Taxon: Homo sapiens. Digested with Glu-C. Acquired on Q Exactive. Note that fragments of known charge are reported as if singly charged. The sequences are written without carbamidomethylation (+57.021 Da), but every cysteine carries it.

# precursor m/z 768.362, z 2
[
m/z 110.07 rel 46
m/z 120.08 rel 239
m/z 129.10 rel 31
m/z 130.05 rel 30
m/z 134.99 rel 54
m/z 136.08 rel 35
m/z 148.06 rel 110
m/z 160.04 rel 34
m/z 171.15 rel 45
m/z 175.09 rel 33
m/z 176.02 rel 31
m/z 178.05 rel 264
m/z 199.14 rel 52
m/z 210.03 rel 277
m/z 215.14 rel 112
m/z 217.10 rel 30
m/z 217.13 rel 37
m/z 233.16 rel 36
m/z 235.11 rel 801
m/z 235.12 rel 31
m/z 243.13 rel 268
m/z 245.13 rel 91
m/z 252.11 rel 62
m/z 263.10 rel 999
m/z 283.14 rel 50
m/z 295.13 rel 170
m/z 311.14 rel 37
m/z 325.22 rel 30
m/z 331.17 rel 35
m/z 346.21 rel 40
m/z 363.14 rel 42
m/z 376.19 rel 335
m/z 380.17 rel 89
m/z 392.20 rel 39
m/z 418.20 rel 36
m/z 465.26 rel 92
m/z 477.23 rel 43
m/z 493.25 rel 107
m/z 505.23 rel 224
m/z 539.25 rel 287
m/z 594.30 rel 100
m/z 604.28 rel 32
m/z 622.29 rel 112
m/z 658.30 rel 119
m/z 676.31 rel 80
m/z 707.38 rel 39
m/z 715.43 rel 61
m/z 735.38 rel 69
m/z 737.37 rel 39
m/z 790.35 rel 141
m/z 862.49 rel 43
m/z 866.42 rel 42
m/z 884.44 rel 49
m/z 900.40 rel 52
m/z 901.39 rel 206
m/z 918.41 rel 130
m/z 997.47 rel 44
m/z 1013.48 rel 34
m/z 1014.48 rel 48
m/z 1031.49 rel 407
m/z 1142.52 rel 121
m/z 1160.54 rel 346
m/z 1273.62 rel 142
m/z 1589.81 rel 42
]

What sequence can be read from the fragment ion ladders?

At charge 2+, a precursor m/z of 768.362 gives a neutral mass of 1534.709 Da.

y-ion series, C-terminus onward, starting at 19.018 (water plus a proton):
y1 148.06: +129.04 = E
y2 295.13: +147.07 = F
y4 539.25: +244.12 = a mass that would fit F + P, or L/I + M
y5 676.31: +137.06 = H
y6 790.35: +114.04 = N
y7 918.41: +128.06 = Q
y8 1031.49: +113.08 = L/I
y9 1160.54: +129.05 = E
y10 1273.62: +113.08 = L/I
Whole peptide (MH+) minus the last y ion: 262.10 = a mass that would fit D + F, or M + M

b ions read from the N-terminal end; the starting point is a proton (1.007):
b2 263.10: +262.09 = a mass that would fit D + F, or M + M
b3 376.19: +113.09 = L/I
b4 505.23: +129.04 = E
b ion 997.47: +492.24 = an unread stretch

So far the sequence reads <gap 262.09>LELQNH<gap 244.12>FE, with masses in place of the unread parts. L is written for L/I.

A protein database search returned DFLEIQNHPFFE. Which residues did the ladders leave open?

262.09 = DF (calculated 262.095)
244.12 = PF (calculated 244.121)
Its calculated mass is 1534.709 Da, and the precursor gives 1534.709.

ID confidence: confident
Ion assignments:
110.07: H immonium
120.08: F immonium
130.05: y1-18
148.06: y1
215.14: int(LE-28)
217.13: int(PF-28)
235.11: a2
235.12: int(HP)
243.13: int(LE)
245.13: int(PF)
252.11: int(NH)
263.10: b2
295.13: y2
376.19: b3
380.17: int(QNH)
392.20: int(PFF)
477.23: a4
493.25: int(IQNH)
505.23: b4
539.25: y4
658.30: y5-18
676.31: y5
790.35: y6
900.40: y7-18
901.39: y7-17
918.41: y7
997.47: b8
1013.48: y8-18
1014.48: y8-17
1031.49: y8
1142.52: y9-18
1160.54: y9
1273.62: y10